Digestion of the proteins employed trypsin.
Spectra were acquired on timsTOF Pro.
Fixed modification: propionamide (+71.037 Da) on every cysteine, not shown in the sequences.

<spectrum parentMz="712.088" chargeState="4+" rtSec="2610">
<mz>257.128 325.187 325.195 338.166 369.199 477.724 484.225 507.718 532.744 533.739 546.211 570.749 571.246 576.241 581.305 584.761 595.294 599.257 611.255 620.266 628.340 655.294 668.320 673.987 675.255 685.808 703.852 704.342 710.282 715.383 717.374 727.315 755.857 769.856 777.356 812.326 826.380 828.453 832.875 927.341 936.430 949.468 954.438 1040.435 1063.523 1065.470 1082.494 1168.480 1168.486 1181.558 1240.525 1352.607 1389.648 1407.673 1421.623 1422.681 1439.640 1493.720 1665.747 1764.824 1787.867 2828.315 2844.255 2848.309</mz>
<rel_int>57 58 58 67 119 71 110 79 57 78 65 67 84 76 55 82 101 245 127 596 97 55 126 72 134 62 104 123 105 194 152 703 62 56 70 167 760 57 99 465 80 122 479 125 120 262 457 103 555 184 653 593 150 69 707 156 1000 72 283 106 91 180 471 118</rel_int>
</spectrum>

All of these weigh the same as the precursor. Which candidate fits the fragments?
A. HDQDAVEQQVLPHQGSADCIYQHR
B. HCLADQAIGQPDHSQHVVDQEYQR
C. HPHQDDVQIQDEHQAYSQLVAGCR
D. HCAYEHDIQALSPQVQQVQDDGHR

D
Matched b and y ions stand at 1 for A, 2 for B, 0 for C and 22 for D.

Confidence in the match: almost certain
Fragment matches:
369.199	y(3)
484.225	y(4)
599.257	y(5)
727.315	y(6)
826.380	y(7)
954.438	y(8)
477.724	y(8)(2+)
1082.494	y(9)
1181.558	y(10)
703.852	y(12)(2+)
1493.720	y(13)
546.211	b(4)
675.255	b(5)
812.326	b(6)
927.341	b(7)
1040.435	b(8)
1168.486	b(9)
620.266	b(10)(2+)
1352.607	b(11)
1439.640	b(12)
832.875	b(14)(2+)
673.987	b(17)(3+)
710.282	y(6)-NH3
936.430	y(8)-H2O
1065.470	y(9)-NH3
532.744	y(9)-H2O(2+)
1389.648	y(12)-NH3
1787.867	y(16)-H2O
576.241	b(9)-NH3(2+)
611.255	b(10)-H2O(2+)
1421.623	b(12)-H2O
325.187	internal PQV
581.305	internal PQVQQ